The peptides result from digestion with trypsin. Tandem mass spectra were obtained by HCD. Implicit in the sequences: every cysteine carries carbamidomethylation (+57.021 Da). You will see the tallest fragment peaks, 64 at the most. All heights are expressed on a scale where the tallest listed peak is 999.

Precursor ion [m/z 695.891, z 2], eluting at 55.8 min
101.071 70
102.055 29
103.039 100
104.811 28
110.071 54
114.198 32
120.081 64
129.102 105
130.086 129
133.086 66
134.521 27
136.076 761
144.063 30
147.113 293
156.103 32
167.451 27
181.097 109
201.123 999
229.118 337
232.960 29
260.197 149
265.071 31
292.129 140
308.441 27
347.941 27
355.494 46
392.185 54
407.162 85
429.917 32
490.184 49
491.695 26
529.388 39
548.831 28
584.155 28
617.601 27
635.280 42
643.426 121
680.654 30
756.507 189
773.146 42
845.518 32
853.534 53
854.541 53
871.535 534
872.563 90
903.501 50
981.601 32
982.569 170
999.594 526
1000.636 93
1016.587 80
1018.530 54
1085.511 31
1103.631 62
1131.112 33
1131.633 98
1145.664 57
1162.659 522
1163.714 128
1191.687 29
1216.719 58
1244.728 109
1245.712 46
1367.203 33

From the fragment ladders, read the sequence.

The 2+ precursor at m/z 695.891 corresponds to a neutral mass of 1389.767 Da.

y ions, from the C-terminus, starting at water plus a proton (19.018):
y1 147.113: +128.095 = K
y2 260.197: +113.084 = L/I
y4 529.388: +269.191 = possibly L/I + R
y5 643.426: +114.038 = N
y6 756.507: +113.081 = L/I
y7 871.535: +115.028 = D
y8 999.594: +128.059 = Q
y9 1162.659: +163.065 = Y
From the last y ion to the whole peptide (MH+): 228.12 = possibly D + L/I, or E + V

b-ion ladder, read starting at the N-terminus, from a single proton (1.007):
b2 229.118: +228.111 = possibly D + L/I, or E + V, or M + P
b3 392.185: +163.067 = Y

Putting the steps together: <gap 228.111>YQDLN<gap 269.191>LK. This is not a full sequence. L is written for L/I.

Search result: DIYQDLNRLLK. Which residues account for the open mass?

DI weighs 228.111, for the gap of 228.111.
RL weighs 269.185, for the gap of 269.191.
Total: 1389.762 Da calculated, 1389.767 Da from the precursor.

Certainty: fairly high
Fragment ions: imm Q = 101.071 | y1-H2O = 129.102 | y1-NH3 = 130.086 | imm Y = 136.076 | y1 = 147.113 | a2 = 201.123 | b2 = 229.118 | y2 = 260.197 | int(YQ) = 292.129 | b3 = 392.185 | y4 = 529.388 | y5 = 643.426 | y6 = 756.507 | y7-H2O = 853.534 | y7-H2O M+1 = 854.541 | y7 = 871.535 | y8-NH3 = 982.569 | y8 = 999.594 | y9 = 1162.659